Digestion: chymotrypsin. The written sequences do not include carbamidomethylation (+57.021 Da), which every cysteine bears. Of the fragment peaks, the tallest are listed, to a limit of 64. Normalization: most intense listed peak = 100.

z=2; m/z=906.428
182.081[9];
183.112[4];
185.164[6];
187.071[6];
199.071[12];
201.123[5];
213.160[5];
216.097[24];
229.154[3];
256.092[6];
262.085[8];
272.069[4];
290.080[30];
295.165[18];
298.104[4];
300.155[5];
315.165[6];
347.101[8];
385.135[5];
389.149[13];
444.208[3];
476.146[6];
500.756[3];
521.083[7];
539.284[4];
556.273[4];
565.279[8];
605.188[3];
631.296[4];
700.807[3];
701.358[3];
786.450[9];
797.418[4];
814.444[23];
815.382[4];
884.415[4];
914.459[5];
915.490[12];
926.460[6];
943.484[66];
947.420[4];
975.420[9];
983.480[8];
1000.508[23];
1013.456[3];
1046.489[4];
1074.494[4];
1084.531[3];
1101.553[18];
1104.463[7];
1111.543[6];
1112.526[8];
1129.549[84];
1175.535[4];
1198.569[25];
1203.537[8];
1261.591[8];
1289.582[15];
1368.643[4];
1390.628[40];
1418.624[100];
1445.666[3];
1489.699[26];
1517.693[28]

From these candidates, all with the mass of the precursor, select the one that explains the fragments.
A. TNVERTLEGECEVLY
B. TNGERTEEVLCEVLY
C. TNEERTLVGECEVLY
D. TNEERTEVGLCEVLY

TNVERTLEGECEVLY, candidate A.

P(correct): 99%
Fragment ions: 182.081 (y1), 295.165 (y2), 1368.643 (y11), 216.097 (b2), 315.165 (b3), 444.208 (b4), 701.358 (b6), 814.444 (b7), 943.484 (b8), 1000.508 (b9), 500.756 (b9++), 1129.549 (b10), 565.279 (b10++), 1289.582 (b11), 1418.624 (b12), 1517.693 (b13), 199.071 (b2-NH3), 797.418 (b7-NH3), 926.460 (b8-NH3), 983.480 (b9-NH3), 1111.543 (b10-H2O), 1112.526 (b10-NH3), 556.273 (b10-H2O++), 700.807 (b12-H2O++), 786.450 (a7), 915.490 (a8), 1101.553 (a10), 1261.591 (a11), 1390.628 (a12), 1489.699 (a13), 185.164 (internal-VL-CO), 187.071 (internal-EG), 213.160 (internal-VL), 262.085 (internal-EC-CO), 272.069 (internal-EC-H2O), 290.080 (internal-EC), 300.155 (internal-LEG), 347.101 (internal-GEC), 389.149 (internal-CEV), 476.146 (internal-EGEC)